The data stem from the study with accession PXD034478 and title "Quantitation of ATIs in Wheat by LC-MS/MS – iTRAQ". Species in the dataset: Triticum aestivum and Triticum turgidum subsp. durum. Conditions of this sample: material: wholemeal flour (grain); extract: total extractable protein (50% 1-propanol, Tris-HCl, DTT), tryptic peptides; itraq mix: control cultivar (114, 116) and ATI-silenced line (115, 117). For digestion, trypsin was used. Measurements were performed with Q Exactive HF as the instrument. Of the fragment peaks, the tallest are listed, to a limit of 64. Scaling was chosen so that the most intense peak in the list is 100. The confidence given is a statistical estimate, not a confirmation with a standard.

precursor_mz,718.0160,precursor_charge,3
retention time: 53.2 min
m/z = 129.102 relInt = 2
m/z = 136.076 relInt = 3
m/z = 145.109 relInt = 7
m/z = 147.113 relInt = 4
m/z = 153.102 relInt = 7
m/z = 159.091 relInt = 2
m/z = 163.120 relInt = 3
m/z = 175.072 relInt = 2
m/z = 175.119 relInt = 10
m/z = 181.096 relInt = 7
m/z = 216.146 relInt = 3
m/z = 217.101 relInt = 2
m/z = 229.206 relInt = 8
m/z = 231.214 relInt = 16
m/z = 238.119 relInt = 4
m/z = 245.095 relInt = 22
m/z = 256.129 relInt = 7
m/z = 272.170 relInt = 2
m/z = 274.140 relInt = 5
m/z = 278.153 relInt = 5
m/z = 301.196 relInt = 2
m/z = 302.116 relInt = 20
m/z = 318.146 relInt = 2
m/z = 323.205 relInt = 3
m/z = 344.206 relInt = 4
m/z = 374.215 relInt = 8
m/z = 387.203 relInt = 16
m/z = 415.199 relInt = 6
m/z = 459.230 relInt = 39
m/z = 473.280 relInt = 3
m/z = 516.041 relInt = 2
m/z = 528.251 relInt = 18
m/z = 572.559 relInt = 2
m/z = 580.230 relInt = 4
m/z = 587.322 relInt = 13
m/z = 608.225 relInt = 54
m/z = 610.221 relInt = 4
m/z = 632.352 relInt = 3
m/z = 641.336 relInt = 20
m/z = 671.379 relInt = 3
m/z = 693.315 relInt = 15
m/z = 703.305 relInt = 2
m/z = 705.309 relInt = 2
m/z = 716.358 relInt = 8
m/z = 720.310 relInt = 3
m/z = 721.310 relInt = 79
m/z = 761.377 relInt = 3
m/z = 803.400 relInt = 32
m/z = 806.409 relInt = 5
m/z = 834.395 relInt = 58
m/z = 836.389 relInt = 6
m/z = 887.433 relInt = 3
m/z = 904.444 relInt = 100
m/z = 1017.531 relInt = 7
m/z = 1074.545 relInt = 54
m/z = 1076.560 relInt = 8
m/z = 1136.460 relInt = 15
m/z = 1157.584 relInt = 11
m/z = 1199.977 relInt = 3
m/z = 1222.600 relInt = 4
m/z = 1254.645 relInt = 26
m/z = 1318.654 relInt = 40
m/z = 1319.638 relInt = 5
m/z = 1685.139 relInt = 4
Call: (itraq4)-AQDC(mmts)LLPM(ox)GITSENVAQR
Confidence: 99%
Alternatives: nothing close
Calculated monoisotopic mass: 2151.0244 Da
Matched intensity: 75%
Bonds covered: 15 of 17
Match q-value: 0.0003
Order not fixed by the main ion series: P7-M8, A16-Q17
Fragment annotation: 145.109: intact tag, 175.119: y1+, 216.146: b1+, 217.101: PM(ox)-CO internal, 245.095: PM(ox) internal, 302.116: PM(ox)G internal, 318.146: M(ox)GI internal, 344.206: b2+, 374.215: y3+, 415.199: LPM(ox)G internal, 459.230: b3+, 473.280: y4+, 580.230: a4+, 587.322: y5+, 608.225: b4+, 693.315: a5+, 703.305: b5-H2O+, 716.358: y6+, 721.310: b5+, 803.400: y7+, 834.395: b6+, 887.433: y8-NH3+, 904.444: y8+, 1017.531: y9+, 1074.545: y10+, 1157.584: y11-CH4SO+, 1254.645: y12-CH4SO+, 1318.654: y12+